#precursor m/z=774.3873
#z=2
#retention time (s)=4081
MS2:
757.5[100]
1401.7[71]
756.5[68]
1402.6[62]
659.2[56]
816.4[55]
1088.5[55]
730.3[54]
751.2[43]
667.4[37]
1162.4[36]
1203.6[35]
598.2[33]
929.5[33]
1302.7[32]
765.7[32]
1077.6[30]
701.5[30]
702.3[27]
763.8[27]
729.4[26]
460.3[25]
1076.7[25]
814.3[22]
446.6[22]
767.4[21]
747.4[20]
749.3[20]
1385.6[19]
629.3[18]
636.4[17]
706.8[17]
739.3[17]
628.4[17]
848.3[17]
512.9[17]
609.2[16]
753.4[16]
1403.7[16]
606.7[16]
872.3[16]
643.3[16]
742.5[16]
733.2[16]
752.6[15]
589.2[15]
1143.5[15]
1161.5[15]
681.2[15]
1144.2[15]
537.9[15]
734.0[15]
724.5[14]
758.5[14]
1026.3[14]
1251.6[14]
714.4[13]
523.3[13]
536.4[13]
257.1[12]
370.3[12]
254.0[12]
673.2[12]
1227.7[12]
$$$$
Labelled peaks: 460.3 [y4] | 701.5 [y6 +QI] | 816.4 [y7 +D] | 929.5 [y8 +L] | 1076.7 [y9 +M(ox)] | 667.4 [y11++ +QE] | 1088.5 [b9] | 1203.6 [b10 +D] | 1302.7 [b11 +V] | 1401.7 [b12 +V] | 714.4 [b6-H2O] | 765.7 [precursor-H2O++] | 1402.6 [b12 13C]
Peptide call: VDQEM(ox)LDQIDVVK - 0.99
Mods: oxidation on M5
Precursor mass error: +3.3 ppm
Bonds covered: 9 of 12
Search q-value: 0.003
Protein match: PTS system trehalose-specific EIIBC component (treP, P39794)
Neutral mass: 1546.760 Da
Stretches of unproven order: V1-D2, Q3-E4, Q8-I9

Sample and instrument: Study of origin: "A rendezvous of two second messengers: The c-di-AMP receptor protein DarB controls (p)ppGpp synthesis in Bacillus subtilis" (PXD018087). The sample was taken from Bacillus subtilis subsp. subtilis str. 168. Recorded for this sample: strain: 168; material: affinity pull-down eluate; extract: SDS-PAGE gel band, in-gel trypsin digest. Protease used: trypsin. Ion dissociation was performed by CID. Fragment m/z values are accurate only to about 0.5.